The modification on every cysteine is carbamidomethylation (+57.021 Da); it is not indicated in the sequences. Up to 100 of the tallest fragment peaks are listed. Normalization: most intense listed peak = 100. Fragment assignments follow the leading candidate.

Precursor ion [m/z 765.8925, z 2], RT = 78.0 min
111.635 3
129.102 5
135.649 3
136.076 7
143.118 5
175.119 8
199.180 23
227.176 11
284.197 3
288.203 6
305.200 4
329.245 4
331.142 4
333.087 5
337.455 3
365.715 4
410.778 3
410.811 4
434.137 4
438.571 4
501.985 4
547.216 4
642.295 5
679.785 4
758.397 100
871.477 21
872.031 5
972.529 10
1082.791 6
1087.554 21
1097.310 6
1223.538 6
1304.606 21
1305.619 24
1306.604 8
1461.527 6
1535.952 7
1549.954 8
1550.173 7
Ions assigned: 175.12 is y1 +R; 758.40 is y6; 871.48 is y7 +L; 972.53 is y8 +T; 1087.55 is y9 +D; 1304.61 is y11 +GC; 227.18 is b2 +IL; 284.20 is b3 +G; 642.30 is b6-H2O; 199.18 is a2; 331.14 is int(LGC); 333.09 is int(GCD); 1305.62 is y11 isotope
Top hit: ILGCDTLPCNLVR
P(correct): 99%
Elemental formula: C64H111N19O20S2
Intensity explained: 66%
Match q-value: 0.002
From protein: NPC intracellular cholesterol transporter 2 (724386, A0A7M7G1N6)
Location: 36-48
Order not shown by the fragments: P8-V12

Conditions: The biological material was derived from Apis mellifera. Conditions of this sample: material: crude venom. Digestion: trypsin. The instrument was Q Exactive HF-X.